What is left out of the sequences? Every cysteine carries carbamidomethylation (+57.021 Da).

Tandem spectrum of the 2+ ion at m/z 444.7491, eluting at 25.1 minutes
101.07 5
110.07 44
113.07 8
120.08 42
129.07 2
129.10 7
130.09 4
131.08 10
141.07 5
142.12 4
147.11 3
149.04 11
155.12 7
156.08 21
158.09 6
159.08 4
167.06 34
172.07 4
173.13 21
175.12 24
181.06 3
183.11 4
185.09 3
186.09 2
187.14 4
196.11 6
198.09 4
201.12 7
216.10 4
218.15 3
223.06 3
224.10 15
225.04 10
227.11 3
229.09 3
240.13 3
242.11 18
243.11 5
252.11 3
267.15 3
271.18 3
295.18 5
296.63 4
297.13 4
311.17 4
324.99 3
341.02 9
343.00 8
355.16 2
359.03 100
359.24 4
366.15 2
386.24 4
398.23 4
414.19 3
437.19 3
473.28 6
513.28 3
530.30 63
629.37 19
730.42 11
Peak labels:
175.12	y1 +R
359.24	y3 +AL
473.28	y4 +N
530.30	y5 +G
629.37	y6 +V
730.42	y7 +T
159.08	b2 +GT
158.09	y1-NH3
271.18	y2-NH3
513.28	y5-NH3
141.07	b2-H2O
242.11	b3-H2O
131.08	a2
243.11	internal GNA
Ranking: {"GTTVGNALR": "99%"}
Precursor error: +1.3 ppm
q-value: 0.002
Source protein: DNA-directed RNA polymerase subunit alpha (rpoA, Q31L30)
Location: 32-40
Organism: Synechococcus elongatus
Precursor neutral mass: 887.484 Da
Peptide ends: one end was not made by the enzyme
Order taken from the database: G1-T2, A7-L8

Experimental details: The biological source of the sample is Synechococcus elongatus PCC 7942 = FACHB-805. Sample details: strain: PCC 7942; material: isolated thylakoid membranes; genotype: wild type; medium: BG11; treatment: growth light (40 µmol photons m-2 s-1); time: 14 days. The proteins had been digested by trypsin. MS instrument: Q Exactive.